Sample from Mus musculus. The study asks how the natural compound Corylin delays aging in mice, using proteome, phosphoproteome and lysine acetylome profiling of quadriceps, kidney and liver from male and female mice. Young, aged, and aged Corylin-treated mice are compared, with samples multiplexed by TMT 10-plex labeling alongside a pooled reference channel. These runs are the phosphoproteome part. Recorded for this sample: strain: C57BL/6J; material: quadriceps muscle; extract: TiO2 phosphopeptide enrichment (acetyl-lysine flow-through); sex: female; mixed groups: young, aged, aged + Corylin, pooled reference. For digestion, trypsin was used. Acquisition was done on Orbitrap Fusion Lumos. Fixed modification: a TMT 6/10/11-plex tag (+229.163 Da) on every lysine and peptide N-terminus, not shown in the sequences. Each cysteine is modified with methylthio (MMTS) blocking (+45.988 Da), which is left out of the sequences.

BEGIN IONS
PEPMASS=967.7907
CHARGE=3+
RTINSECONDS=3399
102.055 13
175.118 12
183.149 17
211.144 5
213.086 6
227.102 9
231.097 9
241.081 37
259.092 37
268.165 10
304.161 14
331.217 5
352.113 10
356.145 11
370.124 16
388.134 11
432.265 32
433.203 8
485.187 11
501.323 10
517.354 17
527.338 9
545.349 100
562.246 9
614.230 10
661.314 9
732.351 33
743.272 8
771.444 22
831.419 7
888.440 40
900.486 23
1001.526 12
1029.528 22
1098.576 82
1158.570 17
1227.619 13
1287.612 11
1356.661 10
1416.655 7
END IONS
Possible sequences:
#1 TTIPEEEEEEEEEPIGVAVEEER, near certain
Modifications: only the fixed ones | Calculated monoisotopic mass: 2900.3501 Da | Precursor mass error: +0.0 ppm | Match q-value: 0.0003 | From protein: Lamin-B1 (Lmnb1, P14733) | Taxon: Mus musculus | Measured neutral mass: 2900.350 Da
Fragment annotation: 102.055 Imm-E | 175.118 y1 | 183.149 int IP-CO | 211.144 int IP | 227.102 int PE | 231.097 int EE-CO | 241.081 int EE-H2O | 259.092 int EE | 268.165 int PIG | 304.161 y2 | 331.217 b1 | 356.145 int PEE | 370.124 int EEE-H2O | 388.134 int EEE | 432.265 b2 | 433.203 y3 | 485.187 int PEEE | 517.354 a3 | 527.338 b3-H2O | 545.349 b3 | 562.246 y4 | 614.230 int PEEEE | 661.314 y5 | 732.351 y6 | 743.272 int PEEEEE | 771.444 b5 | 831.419 y7 | 888.440 y8 | 900.486 b6 | 1001.526 y9 | 1029.528 b7 | 1098.576 y10 | 1158.570 b8 | 1227.619 y11 | 1287.612 b9 | 1356.661 y12 | 1416.655 b10